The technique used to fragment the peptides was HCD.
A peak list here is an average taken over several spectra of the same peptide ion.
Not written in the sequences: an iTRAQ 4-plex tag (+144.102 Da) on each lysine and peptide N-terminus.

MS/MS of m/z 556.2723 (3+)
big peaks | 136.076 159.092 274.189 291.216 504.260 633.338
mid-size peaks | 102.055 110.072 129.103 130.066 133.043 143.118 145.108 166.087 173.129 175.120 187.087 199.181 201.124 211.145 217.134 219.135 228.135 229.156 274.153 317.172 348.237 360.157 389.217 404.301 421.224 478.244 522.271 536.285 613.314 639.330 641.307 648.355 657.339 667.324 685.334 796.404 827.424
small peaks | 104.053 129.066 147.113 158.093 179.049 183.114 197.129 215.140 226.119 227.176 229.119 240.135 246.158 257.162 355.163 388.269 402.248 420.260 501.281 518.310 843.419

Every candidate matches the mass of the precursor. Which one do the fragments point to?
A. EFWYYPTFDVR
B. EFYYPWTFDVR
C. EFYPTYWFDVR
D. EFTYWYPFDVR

Option D: EFTYWYPFDVR.

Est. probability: 99%
Fragment matches:
102.055 immonium E
136.076 immonium Y
145.108 intact tag
158.093 y1-NH3
159.092 immonium W
175.120 y1
246.158 a1
257.162 y2-NH3
274.153 b1
274.189 y2
317.172 y5 2+
360.157 internal-PFD
389.217 y3
421.224 b2
504.260 b3-H2O
522.271 b3
536.285 y4
633.338 y5
657.339 a4
667.324 b4-H2O
685.334 b4
796.404 y6